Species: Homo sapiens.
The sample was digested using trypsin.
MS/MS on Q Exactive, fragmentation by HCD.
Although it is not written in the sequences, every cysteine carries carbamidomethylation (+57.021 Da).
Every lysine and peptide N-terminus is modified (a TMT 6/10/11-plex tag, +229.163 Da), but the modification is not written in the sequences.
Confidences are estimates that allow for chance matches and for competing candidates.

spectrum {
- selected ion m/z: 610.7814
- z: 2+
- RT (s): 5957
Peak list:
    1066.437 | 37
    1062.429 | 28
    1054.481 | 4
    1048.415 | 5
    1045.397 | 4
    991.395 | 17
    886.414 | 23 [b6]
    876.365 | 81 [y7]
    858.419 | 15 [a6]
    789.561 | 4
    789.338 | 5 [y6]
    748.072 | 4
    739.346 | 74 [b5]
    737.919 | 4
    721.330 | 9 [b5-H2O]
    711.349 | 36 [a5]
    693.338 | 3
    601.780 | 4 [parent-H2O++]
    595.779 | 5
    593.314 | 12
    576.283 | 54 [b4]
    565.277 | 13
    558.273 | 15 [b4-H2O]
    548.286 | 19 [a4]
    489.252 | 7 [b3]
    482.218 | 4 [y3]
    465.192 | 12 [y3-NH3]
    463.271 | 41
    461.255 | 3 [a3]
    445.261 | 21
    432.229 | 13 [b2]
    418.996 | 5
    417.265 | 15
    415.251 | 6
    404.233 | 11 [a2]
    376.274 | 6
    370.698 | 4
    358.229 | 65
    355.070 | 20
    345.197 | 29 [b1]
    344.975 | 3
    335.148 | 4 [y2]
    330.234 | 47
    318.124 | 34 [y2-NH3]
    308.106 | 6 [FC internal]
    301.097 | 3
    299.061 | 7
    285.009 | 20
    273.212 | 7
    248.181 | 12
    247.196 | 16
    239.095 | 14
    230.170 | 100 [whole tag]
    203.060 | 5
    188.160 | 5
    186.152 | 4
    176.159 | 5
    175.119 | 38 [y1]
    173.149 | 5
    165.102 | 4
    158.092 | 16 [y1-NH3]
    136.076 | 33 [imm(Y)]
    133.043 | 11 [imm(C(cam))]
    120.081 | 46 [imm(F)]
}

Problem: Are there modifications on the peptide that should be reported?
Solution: The answer is no.

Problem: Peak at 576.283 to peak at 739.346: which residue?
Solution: The gap amounts to 163.063; the matching residue is tyrosine (Y) at residue mass 163.063.

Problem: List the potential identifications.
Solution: DSGSYFCR - 0.99

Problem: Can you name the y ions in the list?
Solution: y1, y2, y3, y6 and y7.

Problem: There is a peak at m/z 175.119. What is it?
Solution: m/z 175.119 = y1; the last residue (R), charge 1+.

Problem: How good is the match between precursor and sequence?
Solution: Error in ppm: -1.0 (calculated m/z 610.7820).

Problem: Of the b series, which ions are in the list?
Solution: b1, b2, b3, b4, b5 and b6.